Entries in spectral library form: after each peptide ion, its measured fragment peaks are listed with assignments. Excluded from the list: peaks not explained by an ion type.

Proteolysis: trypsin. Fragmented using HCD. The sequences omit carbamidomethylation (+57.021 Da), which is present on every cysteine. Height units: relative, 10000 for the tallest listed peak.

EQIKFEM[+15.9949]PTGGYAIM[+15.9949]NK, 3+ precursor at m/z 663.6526
Mz 120.081, int 5603, annotation immonium F
Mz 129.102, int 10000, annotation y1-H2O
Mz 130.086, int 2613, annotation y1-NH3
Mz 136.076, int 6976, annotation immonium Y
Mz 147.113, int 4870, annotation y1
Mz 171.113, int 3548, annotation PT-CO internal
Mz 199.107, int 2414, annotation PT internal
Mz 240.098, int 5510, annotation b2-H2O
Mz 241.080, int 1824, annotation b2-NH3
Mz 258.109, int 3644, annotation b2
Mz 261.156, int 2168, annotation y2
Mz 353.180, int 1693, annotation b3-H2O
Mz 408.190, int 3873, annotation y3
Mz 457.277, int 1566, annotation y4-CH4SO
Mz 521.274, int 2654, annotation y4
Mz 534.262, int 2236, annotation y10^2
Mz 552.249, int 3269, annotation b9-NH3^2
Mz 592.312, int 3949, annotation y5
Mz 755.375, int 1702, annotation y6
Mz 757.385, int 3332, annotation b6-H2O
Mz 805.420, int 4404, annotation y8-CH4SO
Mz 812.402, int 2884, annotation y7
Mz 869.418, int 8671, annotation y8
Mz 904.427, int 3098, annotation b7-H2O
Mz 922.443, int 2990, annotation b7
Mz 970.467, int 2224, annotation y9
Mz 1049.511, int 1726, annotation y10-H2O
Mz 1067.513, int 3353, annotation y10
Match probability: 0.99

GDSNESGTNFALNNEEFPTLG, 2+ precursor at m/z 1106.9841
Mz 120.081, int 1814, annotation immonium F
Mz 171.113, int 1904, annotation y2-H2O
Mz 181.097, int 3252, annotation PT-H2O internal
Mz 187.144, int 349, annotation TL-CO internal
Mz 189.123, int 1256, annotation y2
Mz 197.128, int 401, annotation TL-H2O internal
Mz 199.107, int 4648, annotation PT internal
Mz 215.138, int 891, annotation TL internal
Mz 229.092, int 310, annotation NN internal
Mz 244.092, int 700, annotation NE internal
Mz 245.129, int 414, annotation FP internal
Mz 290.171, int 793, annotation y3
Mz 294.181, int 2068, annotation PTL-H2O internal
Mz 312.191, int 930, annotation PTL internal
Mz 328.164, int 834, annotation FPT-H2O internal
Mz 331.124, int 364, annotation SNE internal
Mz 346.176, int 592, annotation FPT internal
Mz 356.117, int 256, annotation b4-H2O
Mz 358.136, int 317, annotation NNE internal
Mz 369.213, int 677, annotation y4-H2O
Mz 373.133, int 521, annotation NEE internal
Mz 387.223, int 10000, annotation y4
Mz 486.147, int 314, annotation b5-NH3
Mz 487.176, int 715, annotation NNEE internal
Mz 503.171, int 746, annotation b5
Mz 520.204, int 258, annotation NEEF internal
Mz 534.292, int 2136, annotation y5
Mz 572.195, int 262, annotation b6-H2O
Mz 590.203, int 320, annotation b6
Mz 730.266, int 494, annotation b8-H2O
Mz 748.281, int 275, annotation b8
Mz 844.303, int 289, annotation b9-H2O
Mz 862.317, int 285, annotation b9
Mz 991.369, int 347, annotation b10-H2O
Mz 992.361, int 627, annotation b10-NH3
Mz 1009.380, int 736, annotation b10
Mz 1062.422, int 421, annotation b11-H2O
Mz 1063.380, int 436, annotation b11-NH3
Mz 1080.417, int 473, annotation b11
Mz 1175.491, int 355, annotation b12-H2O
Mz 1176.471, int 359, annotation b12-NH3
Mz 1193.509, int 388, annotation b12
Mz 1307.554, int 301, annotation b13
Mz 1662.640, int 318, annotation b16-NH3
Match probability: 0.99

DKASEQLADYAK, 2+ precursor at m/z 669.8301
Mz 129.102, int 10000, annotation y1-H2O
Mz 130.086, int 1947, annotation y1-NH3
Mz 136.076, int 3020, annotation immonium Y
Mz 147.113, int 3384, annotation y1
Mz 185.128, int 647, annotation LA internal
Mz 200.139, int 858, annotation y2-H2O
Mz 201.124, int 884, annotation y2-NH3
Mz 218.149, int 2384, annotation y2
Mz 226.118, int 4822, annotation b2-H2O
Mz 227.103, int 742, annotation b2-NH3
Mz 244.129, int 3220, annotation b2
Mz 297.155, int 2367, annotation b3-H2O
Mz 315.165, int 3206, annotation b3
Mz 381.213, int 3140, annotation y3
Mz 496.238, int 2170, annotation y4
Mz 531.243, int 870, annotation b5
Mz 567.279, int 2174, annotation y5
Mz 612.320, int 1993, annotation y11^2
Mz 660.826, int 1884, annotation parent-H2O^2
Mz 680.365, int 1761, annotation y6
Mz 791.393, int 1225, annotation y7-NH3
Mz 808.422, int 1698, annotation y7
Mz 937.457, int 2593, annotation y8
Mz 958.453, int 1821, annotation b9
Mz 1024.494, int 7998, annotation y9
Mz 1077.521, int 955, annotation y10-H2O
Mz 1095.530, int 9888, annotation y10
Mz 1192.539, int 699, annotation b11
Match probability: 0.99